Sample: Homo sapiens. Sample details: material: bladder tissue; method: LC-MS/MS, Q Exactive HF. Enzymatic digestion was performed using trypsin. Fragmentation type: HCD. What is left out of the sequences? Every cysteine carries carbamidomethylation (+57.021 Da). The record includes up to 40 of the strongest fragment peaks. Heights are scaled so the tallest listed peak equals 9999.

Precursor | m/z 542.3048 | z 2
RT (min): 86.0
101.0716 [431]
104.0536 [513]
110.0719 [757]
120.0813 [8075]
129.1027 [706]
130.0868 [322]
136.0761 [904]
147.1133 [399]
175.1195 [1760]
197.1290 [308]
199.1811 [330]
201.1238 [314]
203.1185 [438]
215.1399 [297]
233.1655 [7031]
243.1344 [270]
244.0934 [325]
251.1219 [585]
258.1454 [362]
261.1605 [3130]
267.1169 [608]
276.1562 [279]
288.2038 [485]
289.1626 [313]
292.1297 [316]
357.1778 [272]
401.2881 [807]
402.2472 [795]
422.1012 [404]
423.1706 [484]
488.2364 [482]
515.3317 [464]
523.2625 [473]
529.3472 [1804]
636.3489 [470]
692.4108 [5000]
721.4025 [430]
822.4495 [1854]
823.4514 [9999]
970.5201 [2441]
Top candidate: LFMYQLLR
Confidence: very high, 99%
Elemental formula: C52H82N12O11S
Calculated mass: 1082.5947 Da
Precursor error: +0.3 ppm
Explained intensity: 78%
Cleavages seen: 7 of 7
Order not fixed by the main ion series: none
Annotation: y6 823.45 | imm(F) 120.08 | a2 233.17 | y5 692.41 | b2 261.16 | y7 970.52 | y4 529.35 | y1 175.12 | imm(Y) 136.08 | y3 401.29 | imm(M) 104.05 | y2 288.20 | internal MYQ 423.17 | imm(Q) 101.07 | internal YQ 292.13